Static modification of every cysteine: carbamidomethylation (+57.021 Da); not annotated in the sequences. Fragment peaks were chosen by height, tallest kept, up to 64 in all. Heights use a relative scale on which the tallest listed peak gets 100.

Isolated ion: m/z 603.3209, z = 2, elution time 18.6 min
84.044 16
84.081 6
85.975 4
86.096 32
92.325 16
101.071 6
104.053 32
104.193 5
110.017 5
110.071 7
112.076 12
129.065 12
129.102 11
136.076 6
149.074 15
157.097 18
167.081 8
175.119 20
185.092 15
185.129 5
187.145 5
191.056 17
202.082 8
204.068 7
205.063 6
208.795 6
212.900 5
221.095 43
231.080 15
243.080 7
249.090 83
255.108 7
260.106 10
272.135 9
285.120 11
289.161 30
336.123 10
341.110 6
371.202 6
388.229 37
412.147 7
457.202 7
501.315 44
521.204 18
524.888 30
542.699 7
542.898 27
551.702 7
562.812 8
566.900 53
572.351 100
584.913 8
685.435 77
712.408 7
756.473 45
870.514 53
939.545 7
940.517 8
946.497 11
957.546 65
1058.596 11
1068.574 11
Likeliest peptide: M[Oxidation]TSNALALVNR, 99%
PTMs: oxidation on M1
Elemental formula: C49H88N16O17S
Bonds covered: 10 of 10
Observed mass: 1204.627 Da
Residues the ladder does not order: none
Explained peaks:
  86.096 imm(L/I)
  104.053 imm(M)
  175.119 y1
  185.092 b2-CH4SO
  185.129 int. AL
  202.082 int. SN
  221.095 a2
  231.080 b2-H2O
  249.090 b2
  272.135 y2-NH3
  289.161 y2
  336.123 b3
  371.202 y3-NH3
  388.229 y3
  457.202 b5-CH4SO
  501.315 y4
  521.204 b5
  572.351 y5
  685.435 y6
  756.473 y7
  870.514 y8
  939.545 y9-H2O
  940.517 y9-NH3
  957.546 y9
  1058.596 y10

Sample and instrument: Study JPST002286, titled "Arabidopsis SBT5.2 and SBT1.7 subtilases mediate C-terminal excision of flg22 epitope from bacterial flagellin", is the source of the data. Recorded for this sample: organism: Arabidopsis thaliana; strain: Columbia; material: native 2D gel piece of submerged culture medium; genotype: wild type; medium: B5 liquid medium with 1% sucrose; extract: in-gel Lys-C/trypsin digest; in-gel activity: highest active spot. enzyme=trypsin. Mass spectrometer: Q Exactive. Fragmentation method: HCD.